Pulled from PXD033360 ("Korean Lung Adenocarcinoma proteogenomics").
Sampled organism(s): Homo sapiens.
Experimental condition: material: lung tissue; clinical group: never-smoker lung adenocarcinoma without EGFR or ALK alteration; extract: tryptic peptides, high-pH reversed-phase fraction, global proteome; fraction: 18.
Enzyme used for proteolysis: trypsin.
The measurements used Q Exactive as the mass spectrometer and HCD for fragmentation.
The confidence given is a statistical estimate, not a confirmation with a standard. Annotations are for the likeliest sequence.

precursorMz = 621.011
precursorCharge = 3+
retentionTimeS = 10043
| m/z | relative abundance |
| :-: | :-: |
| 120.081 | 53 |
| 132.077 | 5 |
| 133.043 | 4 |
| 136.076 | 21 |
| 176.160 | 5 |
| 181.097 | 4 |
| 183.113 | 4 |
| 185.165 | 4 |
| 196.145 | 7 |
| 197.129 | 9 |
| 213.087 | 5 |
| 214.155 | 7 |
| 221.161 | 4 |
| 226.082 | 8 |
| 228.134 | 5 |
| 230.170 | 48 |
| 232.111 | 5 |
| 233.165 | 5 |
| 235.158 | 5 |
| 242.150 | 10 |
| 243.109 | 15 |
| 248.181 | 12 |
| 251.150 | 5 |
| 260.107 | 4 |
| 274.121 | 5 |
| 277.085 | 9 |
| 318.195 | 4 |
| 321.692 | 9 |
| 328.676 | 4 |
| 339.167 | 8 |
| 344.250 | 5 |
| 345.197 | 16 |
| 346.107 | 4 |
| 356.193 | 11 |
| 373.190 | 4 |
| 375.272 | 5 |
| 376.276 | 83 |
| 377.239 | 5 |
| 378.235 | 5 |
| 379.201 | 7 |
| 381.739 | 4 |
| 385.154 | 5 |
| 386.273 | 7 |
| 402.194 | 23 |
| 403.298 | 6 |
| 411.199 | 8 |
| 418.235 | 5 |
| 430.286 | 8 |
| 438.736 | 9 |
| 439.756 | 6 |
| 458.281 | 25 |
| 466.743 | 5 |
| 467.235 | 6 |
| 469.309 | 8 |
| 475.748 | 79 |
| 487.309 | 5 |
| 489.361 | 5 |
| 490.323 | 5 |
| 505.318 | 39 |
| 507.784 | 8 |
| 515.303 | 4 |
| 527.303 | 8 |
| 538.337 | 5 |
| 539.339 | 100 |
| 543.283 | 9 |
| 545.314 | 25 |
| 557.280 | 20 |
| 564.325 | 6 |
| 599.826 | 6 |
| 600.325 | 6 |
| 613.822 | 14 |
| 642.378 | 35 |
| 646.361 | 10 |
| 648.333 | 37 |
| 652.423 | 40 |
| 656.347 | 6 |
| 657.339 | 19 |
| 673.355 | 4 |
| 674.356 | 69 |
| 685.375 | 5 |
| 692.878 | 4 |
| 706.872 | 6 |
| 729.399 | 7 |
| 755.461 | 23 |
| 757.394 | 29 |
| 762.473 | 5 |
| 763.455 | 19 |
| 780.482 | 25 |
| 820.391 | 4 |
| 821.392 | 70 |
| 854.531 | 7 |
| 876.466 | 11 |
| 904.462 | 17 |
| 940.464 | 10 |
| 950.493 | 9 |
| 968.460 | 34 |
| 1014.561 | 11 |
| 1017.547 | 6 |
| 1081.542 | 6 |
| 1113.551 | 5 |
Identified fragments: {"539.339": "y2", "376.276": "y1", "821.392": "b5", "674.356": "b4", "120.081": "imm. F", "230.170": "tag ion", "652.423": "y3", "968.460": "b6", "757.394": "b5-64", "780.482": "y4", "545.314": "b3", "458.281": "b2", "136.076": "imm. Y", "763.455": "y4-17", "904.462": "b6-64", "345.197": "b1", "646.361": "a4", "940.464": "a6", "242.150": "int LQ", "277.085": "int EM[Oxidation]", "527.303": "b3-18", "430.286": "a2", "214.155": "int LQ-28", "656.347": "b4-18", "1017.547": "b7-64", "1081.542": "b7", "762.473": "y4-18"}
Candidate: [TMT6plex]-DISEM[Oxidation]FLQIYK[TMT6plex]
Estimated confidence: confident
Other possibilities: none found
Modified residues: a TMT 6/10/11-plex tag on the N-terminus, oxidation on M5 and a TMT 6/10/11-plex tag on K11; Elemental formula: C80[13C]8H139N15[15N]2O24S; Theoretical neutral mass: 1860.0109 Da; Intensity explained: 53%; Backbone bonds with an ion: 10 of 10; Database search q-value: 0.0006; Protein's organism: Homo sapiens; Order taken from the database: none